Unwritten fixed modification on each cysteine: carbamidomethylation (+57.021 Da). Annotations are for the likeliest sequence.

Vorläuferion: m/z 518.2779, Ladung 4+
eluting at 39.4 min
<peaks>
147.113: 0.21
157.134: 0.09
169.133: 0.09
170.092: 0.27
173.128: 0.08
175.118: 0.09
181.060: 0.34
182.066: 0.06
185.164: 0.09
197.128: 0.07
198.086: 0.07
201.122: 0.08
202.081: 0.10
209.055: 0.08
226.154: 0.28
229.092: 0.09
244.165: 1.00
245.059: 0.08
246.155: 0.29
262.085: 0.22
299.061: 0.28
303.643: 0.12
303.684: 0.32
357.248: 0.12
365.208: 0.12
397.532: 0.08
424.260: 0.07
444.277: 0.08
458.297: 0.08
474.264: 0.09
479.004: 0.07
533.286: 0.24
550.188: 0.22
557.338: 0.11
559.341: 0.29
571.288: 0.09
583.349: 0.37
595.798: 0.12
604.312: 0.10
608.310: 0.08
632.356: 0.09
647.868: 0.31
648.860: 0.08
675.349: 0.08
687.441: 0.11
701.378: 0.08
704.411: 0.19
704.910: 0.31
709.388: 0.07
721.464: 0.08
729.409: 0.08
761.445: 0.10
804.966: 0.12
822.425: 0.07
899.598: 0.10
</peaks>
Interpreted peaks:
y1 +K: 147.113
y2 +P: 244.165
y3 +L: 357.248
y4 +T: 458.297
y5 +T: 559.341
y6 +K: 687.441
y8 +VI: 899.598
y10 2+ +HE: 583.349
y11 2+ +E: 647.868
y12 2+ +I: 704.411
b2 +NM[+15.9949]: 262.085
b5 +SNS: 550.188
y2-H2O: 226.154
b2-CH4SO: 198.086
b2-NH3: 245.059
internal-IKTT: 444.277
y12 2+ 13C: 704.910
Candidate: NM[+15.9949]SNSLIEHEVIKTTLPK
Confidence: very strong
Theoretical neutral mass: 2069.0827 Da
Intensity explained: 47%
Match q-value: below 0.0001
Measured neutral mass: 2069.082 Da

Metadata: This one is from Burkholderia sp. H5.7(2011). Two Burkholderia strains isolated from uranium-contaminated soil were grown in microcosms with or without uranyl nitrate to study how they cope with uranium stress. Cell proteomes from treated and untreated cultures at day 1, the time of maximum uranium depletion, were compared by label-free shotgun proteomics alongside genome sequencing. The sample: strain: SRS-46; genome: SAMN08567954; material: cells; treatment: untreated (no uranium); dose: 0 µM uranium; time: 1 day; medium: 4 M medium with 0.04% yeast extract. enzyme=trypsin. Instrument for these spectra: Q Exactive.